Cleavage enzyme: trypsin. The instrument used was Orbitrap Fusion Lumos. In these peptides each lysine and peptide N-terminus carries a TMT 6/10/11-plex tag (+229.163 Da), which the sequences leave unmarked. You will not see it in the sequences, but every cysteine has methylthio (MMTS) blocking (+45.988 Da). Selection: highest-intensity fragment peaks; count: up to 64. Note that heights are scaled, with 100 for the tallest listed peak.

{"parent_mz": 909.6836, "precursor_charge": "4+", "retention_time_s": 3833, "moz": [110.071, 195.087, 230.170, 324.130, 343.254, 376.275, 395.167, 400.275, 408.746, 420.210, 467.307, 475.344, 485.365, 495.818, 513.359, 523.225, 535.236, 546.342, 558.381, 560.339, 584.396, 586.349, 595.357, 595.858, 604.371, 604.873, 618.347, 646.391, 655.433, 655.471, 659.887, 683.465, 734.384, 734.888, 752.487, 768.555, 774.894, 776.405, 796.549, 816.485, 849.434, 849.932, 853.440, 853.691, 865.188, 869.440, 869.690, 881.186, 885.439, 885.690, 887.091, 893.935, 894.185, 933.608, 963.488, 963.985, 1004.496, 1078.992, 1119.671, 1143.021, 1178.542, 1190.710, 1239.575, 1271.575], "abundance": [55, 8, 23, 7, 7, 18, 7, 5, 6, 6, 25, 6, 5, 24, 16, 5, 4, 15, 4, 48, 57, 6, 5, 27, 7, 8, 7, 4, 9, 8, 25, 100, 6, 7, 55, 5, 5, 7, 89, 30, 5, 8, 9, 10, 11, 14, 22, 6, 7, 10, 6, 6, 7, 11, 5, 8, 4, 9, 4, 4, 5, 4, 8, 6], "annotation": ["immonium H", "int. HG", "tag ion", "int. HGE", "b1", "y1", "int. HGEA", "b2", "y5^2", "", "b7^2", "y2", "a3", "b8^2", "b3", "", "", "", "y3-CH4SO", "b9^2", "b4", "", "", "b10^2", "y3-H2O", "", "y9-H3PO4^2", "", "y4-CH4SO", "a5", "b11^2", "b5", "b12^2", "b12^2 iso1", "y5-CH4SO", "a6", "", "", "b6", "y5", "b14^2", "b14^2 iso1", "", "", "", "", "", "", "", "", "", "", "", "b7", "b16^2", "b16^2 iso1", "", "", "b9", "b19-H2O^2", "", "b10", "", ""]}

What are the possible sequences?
{"LGLAVIHGEAQCTELDM(ox)DDGRHS(ph)PPM(ox)VK": "99%"}

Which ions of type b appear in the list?
b1, b2, b3, b4, b5, b6, b7, b8, b9, b10, b11, b12, b14 and b16.

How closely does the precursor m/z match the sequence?
The error is -0.2 ppm, given a calculated m/z of 909.6837.

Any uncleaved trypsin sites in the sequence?
Missed after R21; count 1.